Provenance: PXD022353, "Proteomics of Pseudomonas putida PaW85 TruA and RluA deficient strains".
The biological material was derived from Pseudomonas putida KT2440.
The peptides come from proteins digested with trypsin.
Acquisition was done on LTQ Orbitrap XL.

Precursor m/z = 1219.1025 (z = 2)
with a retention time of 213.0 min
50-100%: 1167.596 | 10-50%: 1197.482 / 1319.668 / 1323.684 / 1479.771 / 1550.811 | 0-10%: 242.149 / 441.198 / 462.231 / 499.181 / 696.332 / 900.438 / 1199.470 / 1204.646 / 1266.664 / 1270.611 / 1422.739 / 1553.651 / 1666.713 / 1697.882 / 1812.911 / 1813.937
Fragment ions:
- b2, 242.149
- b4, 462.231
- internal YGYD, 499.181
- y8, 900.438
- y11, 1167.596
- y12, 1266.664
- b12, 1270.611
- y13, 1323.684
- y14, 1422.739
- y15, 1479.771
- y16, 1550.811
- y17, 1697.882
Proposed peptides:
1. LQYGYDFAGVGVPGLSTSLSYSR: 99%
Matched intensity: 71%
Backbone bonds with an ion: 10 of 22
Residues whose order the peaks leave open: L1-Q2, Y3-G4, Y5-D6, P13-L15, S16-R23